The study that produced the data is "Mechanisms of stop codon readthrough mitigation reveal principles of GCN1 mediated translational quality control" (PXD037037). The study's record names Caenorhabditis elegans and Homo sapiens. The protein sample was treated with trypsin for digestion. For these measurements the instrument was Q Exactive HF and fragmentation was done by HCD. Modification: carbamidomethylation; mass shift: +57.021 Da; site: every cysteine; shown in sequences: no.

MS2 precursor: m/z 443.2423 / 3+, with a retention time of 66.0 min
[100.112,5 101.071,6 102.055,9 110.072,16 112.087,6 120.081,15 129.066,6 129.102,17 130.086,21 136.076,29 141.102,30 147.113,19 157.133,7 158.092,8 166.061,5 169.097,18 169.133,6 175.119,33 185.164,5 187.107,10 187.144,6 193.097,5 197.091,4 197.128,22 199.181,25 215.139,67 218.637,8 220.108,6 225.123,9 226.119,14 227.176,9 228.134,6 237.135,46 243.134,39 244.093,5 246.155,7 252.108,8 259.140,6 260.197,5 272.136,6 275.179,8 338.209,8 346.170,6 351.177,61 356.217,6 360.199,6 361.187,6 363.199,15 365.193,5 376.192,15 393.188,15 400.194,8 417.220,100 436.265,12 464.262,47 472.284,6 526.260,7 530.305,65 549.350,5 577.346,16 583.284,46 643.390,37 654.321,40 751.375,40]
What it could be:
* VHNLIPAGYSTR (99%)
Molecular formula: C59H94N18O17; Theoretical neutral mass: 1326.7044 Da; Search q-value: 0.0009; Protein: Large ribosomal subunit protein uL2 C-terminal domain-containing protein (mrpl-2, O45110); Residues: 306-317; Measured neutral mass: 1326.705 Da; Order not fixed by the main ion series: V1-H2, S10-T11
Peaks accounted for:
  110.072 imm H
  112.087 imm R-NH3
  136.076 imm Y
  158.092 y1-NH3+
  175.119 y1+
  226.119 int PAG
  237.135 b2+
  259.140 y2-NH3+
  346.170 y3-NH3+
  351.177 b3+
  363.199 y3+
  365.193 int HNL
  376.192 y7++
  436.265 a4+
  464.262 b4+
  526.260 y4+
  549.350 a5+
  577.346 b5+
  583.284 y5+
  654.321 y6+
  751.375 y7+